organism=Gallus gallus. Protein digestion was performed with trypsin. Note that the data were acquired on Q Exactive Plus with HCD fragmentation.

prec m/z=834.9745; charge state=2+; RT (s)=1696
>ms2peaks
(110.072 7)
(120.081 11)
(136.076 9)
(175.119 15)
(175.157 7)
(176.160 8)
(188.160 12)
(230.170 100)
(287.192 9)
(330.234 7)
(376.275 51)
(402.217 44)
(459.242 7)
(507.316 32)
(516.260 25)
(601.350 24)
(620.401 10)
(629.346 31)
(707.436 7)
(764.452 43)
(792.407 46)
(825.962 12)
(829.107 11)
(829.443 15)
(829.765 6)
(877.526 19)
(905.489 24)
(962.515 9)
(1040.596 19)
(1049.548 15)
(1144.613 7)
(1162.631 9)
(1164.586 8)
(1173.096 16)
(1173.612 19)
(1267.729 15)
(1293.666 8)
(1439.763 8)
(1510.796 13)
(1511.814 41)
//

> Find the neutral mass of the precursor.
1667.934 Da, obtained as 2 × (m/z − 1.00728).

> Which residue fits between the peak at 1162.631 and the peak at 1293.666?
They sit 131.035 apart, and that matches methionine (M) (residue mass 131.040).

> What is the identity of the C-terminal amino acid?
Lysine, symbol K.

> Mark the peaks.
- 376.275: y1 +K[TMT6plex]
- 507.316: y2 +M
- 620.401: y3 +I
- 707.436: y4 +S
- 764.452: y5 +G
- 877.526: y6 +I
- 1040.596: y7 +Y
- 1267.729: y10 +GGI
- 287.192: b1 +[TMT6plex]-G
- 402.217: b2 +D
- 459.242: b3 +G
- 516.260: b4 +G
- 629.346: b5 +I
- 792.407: b6 +Y
- 905.489: b7 +I
- 962.515: b8 +G
- 1049.548: b9 +S
- 1162.631: b10 +I
- 1293.666: b11 +M
- 1144.613: b10-H2O
- 601.350: a5
- 825.962: precursor-H2O++
- 136.076: immonium Y
- 230.170: whole tag

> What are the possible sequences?
[TMT6plex]-GDGGIYIGSIMK[TMT6plex]
Chance of being right: 0.99

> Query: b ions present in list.
b1, b2, b3, b4, b5, b6, b7, b8, b9, b10 and b11.

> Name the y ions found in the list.
y1, y2, y3, y4, y5, y6, y7 and y10.

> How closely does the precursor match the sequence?
Since the calculated m/z is 834.9734, the error works out to +1.3 ppm.